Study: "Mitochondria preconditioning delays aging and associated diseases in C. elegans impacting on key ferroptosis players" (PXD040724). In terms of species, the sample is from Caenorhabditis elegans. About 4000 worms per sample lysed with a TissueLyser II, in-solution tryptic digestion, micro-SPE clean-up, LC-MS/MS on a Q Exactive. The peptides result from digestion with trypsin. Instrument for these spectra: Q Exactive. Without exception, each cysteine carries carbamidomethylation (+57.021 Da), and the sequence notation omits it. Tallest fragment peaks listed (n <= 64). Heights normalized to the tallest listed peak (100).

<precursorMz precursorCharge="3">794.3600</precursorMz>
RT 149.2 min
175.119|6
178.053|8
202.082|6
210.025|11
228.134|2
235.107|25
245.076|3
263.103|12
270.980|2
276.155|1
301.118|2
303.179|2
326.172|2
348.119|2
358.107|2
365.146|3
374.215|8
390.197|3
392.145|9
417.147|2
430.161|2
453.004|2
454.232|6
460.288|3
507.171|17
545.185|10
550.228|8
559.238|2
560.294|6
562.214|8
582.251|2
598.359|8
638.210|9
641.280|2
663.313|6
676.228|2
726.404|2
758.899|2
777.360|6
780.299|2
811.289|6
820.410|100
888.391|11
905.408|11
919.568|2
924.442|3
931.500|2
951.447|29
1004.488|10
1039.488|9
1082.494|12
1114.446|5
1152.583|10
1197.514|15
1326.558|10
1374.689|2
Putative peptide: NSYGEEMPVEQLVQNLCNEK
Assignment confidence: 99%
Modifications: only the fixed ones
Mass error: -3.9 ppm
Bonds covered: 11 of 19
Protein's organism: Caenorhabditis elegans
Measured neutral mass: 2380.058 Da
Interpreted peaks:
202.08 → b2
276.16 → y2
348.12 → b3-NH3
365.15 → b3
390.20 → y3
550.23 → y4
663.31 → y5
777.36 → y6
811.29 → b7
888.39 → y7-NH3
905.41 → y7
1004.49 → y8
1374.69 → y11
Apparently also in the isolation window: DFEDMMPYWAQR/2 at m/z 794.83, with y1 175.12, b2 263.10, y2 303.18, y3 374.22, b3 392.15, b4 507.17, y4 560.29, b5 638.21, y6 820.41, y7 951.45, y8 1082.49, y9 1197.51, y10 1326.56